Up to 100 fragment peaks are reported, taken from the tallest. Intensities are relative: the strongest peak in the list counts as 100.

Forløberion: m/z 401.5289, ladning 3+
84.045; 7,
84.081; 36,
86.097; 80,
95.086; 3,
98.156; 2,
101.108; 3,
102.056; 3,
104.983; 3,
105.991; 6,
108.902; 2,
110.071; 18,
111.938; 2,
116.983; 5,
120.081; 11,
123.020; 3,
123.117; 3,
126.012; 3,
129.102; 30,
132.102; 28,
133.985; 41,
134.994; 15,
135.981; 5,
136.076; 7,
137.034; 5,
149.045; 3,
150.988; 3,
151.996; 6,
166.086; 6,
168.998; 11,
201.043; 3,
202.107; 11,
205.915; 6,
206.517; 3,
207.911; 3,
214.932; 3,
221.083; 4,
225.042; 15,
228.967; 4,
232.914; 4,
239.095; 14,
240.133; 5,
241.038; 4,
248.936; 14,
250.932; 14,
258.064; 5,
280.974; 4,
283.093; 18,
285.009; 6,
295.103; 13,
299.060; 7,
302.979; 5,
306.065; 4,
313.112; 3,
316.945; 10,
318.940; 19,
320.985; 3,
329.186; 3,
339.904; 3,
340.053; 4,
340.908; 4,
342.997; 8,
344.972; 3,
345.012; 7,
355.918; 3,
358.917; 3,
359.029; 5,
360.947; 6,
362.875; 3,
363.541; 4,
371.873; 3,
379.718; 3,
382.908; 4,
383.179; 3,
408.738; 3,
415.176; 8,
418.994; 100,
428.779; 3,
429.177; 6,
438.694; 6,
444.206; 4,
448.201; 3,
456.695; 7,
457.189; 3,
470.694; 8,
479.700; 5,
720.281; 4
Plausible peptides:
1) KEADEM(ox)HTLL (0.99)
Modified residues: oxidation on M6 | Monoisotopic mass: 1201.5649 Da | Bond coverage: 6 of 9 | Protein: Kinectin (KTN1, Q86UP2) | Organism: Homo sapiens | Order not fixed by the main ion series: K1-A3, E5-M6
Interpreted peaks: imm(E-H2O) 84.045, imm(K-NH3) 84.081, imm(L/I) 86.097, a1 101.108, imm(E) 102.056, imm(H) 110.071, y1 132.102, b2-H2O 240.133, b3 329.186, b7 2+ 429.177, b4 444.206, b8-H2O 2+ 470.694, b8 2+ 479.700, b6 720.281

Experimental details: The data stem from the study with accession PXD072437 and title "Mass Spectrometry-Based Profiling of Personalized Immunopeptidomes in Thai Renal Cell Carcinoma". Biological source: Homo sapiens. Immunopeptidomes of renal cell carcinoma tumours from 13 patients were profiled to find tumour-specific HLA class I ligands and neoantigens. Patient exome sequencing gave personalised protein databases. Peptides were identified by database search and de novo sequencing, and each tumour's peptides were fractionated and run as a fraction series. Experimental condition: material: kidney tumour tissue; clinical group: renal cell carcinoma; extract: HLA class I immunopeptides (W6/32 immunoprecipitation); fraction: 3. Was there a digestion step? No, the peptides were measured without protease treatment. Source instrument: Q Exactive HF.